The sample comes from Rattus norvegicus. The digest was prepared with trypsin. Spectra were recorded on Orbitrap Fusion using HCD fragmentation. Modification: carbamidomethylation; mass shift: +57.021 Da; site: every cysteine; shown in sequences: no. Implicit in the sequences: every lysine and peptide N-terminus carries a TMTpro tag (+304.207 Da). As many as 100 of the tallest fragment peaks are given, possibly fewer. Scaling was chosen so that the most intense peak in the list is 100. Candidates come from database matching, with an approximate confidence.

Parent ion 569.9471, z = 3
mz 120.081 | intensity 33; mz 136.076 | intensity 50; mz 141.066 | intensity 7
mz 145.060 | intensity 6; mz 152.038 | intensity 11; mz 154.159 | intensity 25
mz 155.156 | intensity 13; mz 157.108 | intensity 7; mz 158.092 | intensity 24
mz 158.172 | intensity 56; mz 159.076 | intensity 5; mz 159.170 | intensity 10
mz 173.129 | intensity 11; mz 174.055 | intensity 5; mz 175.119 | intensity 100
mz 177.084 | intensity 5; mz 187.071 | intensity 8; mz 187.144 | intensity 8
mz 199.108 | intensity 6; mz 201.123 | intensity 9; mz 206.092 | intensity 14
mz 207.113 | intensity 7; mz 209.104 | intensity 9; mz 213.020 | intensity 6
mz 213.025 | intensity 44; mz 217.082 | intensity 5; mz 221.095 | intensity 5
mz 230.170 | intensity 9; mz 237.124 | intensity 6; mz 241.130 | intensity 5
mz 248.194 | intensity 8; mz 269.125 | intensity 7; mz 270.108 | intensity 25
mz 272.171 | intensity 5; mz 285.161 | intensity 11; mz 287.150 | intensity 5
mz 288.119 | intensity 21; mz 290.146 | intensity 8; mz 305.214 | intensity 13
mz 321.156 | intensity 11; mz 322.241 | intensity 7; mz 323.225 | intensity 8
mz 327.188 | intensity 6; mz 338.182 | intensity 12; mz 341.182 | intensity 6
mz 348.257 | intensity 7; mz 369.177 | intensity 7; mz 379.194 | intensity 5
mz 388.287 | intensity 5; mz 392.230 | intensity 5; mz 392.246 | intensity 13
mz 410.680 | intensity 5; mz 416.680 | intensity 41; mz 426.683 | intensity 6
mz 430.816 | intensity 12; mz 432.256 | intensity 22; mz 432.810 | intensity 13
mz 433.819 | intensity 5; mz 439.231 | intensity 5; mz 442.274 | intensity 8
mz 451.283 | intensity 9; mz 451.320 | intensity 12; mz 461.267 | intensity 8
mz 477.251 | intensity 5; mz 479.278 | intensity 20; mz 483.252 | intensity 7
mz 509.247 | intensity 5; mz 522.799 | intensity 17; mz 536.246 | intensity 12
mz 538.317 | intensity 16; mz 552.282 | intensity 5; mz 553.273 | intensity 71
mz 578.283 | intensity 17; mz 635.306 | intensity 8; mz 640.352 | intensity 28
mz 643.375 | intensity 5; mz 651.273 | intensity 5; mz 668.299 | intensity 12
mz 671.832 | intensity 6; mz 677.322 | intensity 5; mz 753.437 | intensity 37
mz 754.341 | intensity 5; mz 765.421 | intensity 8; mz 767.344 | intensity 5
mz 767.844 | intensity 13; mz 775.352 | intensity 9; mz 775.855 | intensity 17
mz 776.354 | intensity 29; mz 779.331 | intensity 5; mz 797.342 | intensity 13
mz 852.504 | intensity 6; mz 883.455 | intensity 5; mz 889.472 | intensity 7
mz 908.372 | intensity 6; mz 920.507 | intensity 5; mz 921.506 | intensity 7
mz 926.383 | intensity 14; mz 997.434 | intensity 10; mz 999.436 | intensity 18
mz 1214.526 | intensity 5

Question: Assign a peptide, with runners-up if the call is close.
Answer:
* SSFREEDNTYR	0.99

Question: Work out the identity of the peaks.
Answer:
| m/z | ion |
|---|---|
| 175.119 | y1 +R |
| 338.182 | y2 +Y |
| 439.231 | y3 +T |
| 553.273 | y4 +N |
| 668.299 | y5 +D |
| 797.342 | y6 +E |
| 926.383 | y7 +E |
| 392.246 | b1 +S |
| 479.278 | b2 +S |
| 578.283 | b7^2 |
| 635.306 | b8^2 +N |
| 157.108 | y1-H2O |
| 158.092 | y1-NH3 |
| 321.156 | y2-NH3 |
| 536.246 | y4-NH3 |
| 651.273 | y5-NH3 |
| 779.331 | y6-H2O |
| 908.372 | y7-H2O |
| 461.267 | b2-H2O |
| 765.421 | b4-NH3 |
| 677.322 | b9-NH3^2 |
| 451.283 | a2 |
| 120.081 | F immonium |
| 136.076 | Y immonium |
| 305.214 | intact tag |